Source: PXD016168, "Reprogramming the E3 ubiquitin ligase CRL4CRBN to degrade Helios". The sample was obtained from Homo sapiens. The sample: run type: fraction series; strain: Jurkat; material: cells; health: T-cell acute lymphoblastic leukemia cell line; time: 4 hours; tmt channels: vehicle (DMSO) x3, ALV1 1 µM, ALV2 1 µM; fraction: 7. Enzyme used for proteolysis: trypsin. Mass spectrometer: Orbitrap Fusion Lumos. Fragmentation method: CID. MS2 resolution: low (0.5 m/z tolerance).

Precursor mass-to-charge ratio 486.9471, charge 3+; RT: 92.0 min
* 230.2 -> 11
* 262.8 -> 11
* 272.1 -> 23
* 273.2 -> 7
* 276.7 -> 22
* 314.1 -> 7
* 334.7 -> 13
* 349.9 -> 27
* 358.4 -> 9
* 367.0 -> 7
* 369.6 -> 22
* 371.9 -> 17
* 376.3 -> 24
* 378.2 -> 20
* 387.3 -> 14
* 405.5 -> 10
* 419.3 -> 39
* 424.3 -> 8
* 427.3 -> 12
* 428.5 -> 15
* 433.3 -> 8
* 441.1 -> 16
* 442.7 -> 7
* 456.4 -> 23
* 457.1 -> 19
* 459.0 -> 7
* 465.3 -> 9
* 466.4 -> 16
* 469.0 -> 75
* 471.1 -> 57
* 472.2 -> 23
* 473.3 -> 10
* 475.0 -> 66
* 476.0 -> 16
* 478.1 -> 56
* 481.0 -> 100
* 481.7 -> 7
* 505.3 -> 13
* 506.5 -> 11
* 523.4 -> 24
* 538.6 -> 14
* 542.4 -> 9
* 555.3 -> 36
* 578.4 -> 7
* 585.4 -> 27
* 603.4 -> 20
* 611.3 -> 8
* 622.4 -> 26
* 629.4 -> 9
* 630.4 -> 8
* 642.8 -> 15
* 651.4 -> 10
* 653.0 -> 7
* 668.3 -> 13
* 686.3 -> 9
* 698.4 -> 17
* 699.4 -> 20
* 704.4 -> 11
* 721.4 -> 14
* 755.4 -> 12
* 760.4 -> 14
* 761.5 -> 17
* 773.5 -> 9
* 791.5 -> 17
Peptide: (+229.16)-ILFTSLNHER (99%)
Molecular formula: C63[13C]4H108N17[15N]O18; Monoisotopic mass: 1457.8194 Da; Explained intensity: 24%; Backbone bonds with an ion: 7 of 9; Protein match: Ataxin-10 (ATXN10, Q9UBB4); Protein positions: 180-189; Taxon: Homo sapiens; Peptide ends: one end was not made by the enzyme; Order taken from the database: I1-L2, E9-R10
Explained peaks: 334.7 -> y5^2, 378.2 -> y6^2, 424.3 -> y3-NH3, 441.1 -> y3, 456.4 -> b2, 481.0 -> p-H2O^3, 555.3 -> y4, 578.4 -> b8^2, 603.4 -> b3, 668.3 -> y5, 704.4 -> b4, 755.4 -> y6, 791.5 -> b5